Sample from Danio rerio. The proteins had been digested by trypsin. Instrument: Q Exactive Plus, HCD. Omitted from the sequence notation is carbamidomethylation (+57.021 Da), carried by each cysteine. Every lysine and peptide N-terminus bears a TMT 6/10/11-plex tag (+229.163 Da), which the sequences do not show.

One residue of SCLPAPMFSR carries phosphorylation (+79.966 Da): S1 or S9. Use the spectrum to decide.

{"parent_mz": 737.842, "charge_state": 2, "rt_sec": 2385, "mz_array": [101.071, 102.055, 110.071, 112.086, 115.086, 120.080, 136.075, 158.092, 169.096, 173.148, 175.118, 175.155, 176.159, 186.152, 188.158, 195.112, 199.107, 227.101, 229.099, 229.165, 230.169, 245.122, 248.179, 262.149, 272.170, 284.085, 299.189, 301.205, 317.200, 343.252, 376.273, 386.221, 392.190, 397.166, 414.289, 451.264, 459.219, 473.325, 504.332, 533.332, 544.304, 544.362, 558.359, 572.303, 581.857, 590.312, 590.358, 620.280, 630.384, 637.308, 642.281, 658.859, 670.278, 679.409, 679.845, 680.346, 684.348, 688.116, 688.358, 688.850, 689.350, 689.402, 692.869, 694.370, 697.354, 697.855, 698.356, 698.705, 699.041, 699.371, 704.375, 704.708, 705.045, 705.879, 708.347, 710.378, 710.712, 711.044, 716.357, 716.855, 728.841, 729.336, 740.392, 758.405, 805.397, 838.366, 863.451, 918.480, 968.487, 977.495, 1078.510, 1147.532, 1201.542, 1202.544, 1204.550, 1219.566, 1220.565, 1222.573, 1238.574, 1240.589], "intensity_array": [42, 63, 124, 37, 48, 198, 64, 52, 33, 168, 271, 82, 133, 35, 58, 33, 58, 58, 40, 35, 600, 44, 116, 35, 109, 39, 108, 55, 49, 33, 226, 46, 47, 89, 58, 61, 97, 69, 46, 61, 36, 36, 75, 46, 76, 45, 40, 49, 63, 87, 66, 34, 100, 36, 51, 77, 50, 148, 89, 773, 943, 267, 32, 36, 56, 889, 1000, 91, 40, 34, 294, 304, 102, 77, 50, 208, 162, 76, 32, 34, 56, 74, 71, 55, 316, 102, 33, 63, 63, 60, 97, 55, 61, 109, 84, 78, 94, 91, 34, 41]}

site: S1 | peptide: S[Phospho]CLPAPMFSR. The signal assigned to b3 at 670.278, y7 at 805.397 and b5 at 838.366 is compatible with S1 and not with S9.

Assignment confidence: 99%
Peak annotations:
175.118,y1
262.149,y2
637.308,y5
708.347,y6
805.397,y7
918.480,y8
1078.510,y9
397.166,b1
670.278,b3
838.366,b5
158.092,y1-NH3
245.122,y2-NH3
392.190,y3-NH3
620.280,y5-NH3
459.219,b2-H3PO4
572.303,b3-H3PO4
740.392,b5-H3PO4
968.487,b7-H3PO4
642.281,a3
688.850,p-H3PO4^2+
112.086,R-NH3 immonium
120.080,F immonium
230.169,tag ion
689.350,p-H3PO4^2+ M+1